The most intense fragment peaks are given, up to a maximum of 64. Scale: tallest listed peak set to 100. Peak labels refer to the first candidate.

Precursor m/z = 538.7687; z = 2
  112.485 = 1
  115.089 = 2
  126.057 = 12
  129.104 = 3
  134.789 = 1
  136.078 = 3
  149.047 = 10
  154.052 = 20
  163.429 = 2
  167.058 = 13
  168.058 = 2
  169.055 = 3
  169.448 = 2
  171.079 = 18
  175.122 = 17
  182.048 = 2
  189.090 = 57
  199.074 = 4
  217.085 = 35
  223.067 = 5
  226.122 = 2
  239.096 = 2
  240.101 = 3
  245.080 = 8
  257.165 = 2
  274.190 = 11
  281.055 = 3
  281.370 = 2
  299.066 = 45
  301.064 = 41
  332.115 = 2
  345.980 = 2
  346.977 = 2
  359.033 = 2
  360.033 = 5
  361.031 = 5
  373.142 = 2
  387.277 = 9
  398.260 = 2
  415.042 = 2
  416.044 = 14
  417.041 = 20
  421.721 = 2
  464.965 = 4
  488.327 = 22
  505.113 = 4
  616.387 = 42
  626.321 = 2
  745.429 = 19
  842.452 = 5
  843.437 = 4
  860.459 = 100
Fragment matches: 175.122 y1; 189.090 a2; 199.074 b2-H2O; 217.085 b2; 245.080 internal EN[Deamidated]; 257.165 y2-NH3; 274.190 y2; 332.115 b3; 373.142 internal N[Deamidated]EQ; 387.277 y3; 488.327 y4; 616.387 y5; 745.429 y6; 842.452 y7-H2O; 843.437 y7-NH3; 860.459 y7
Leading candidate: SEN[Deamidated]EQTLVR (firm, 99%)
Precursor error: +7.7 ppm; Intensity explained: 56%; Backbone bonds with an ion: 7 of 8; Protein's organism: Homo sapiens; Measured neutral mass: 1075.523 Da

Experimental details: The sample under study is from Homo sapiens. The sample was digested using trypsin. The method of fragmentation was HCD.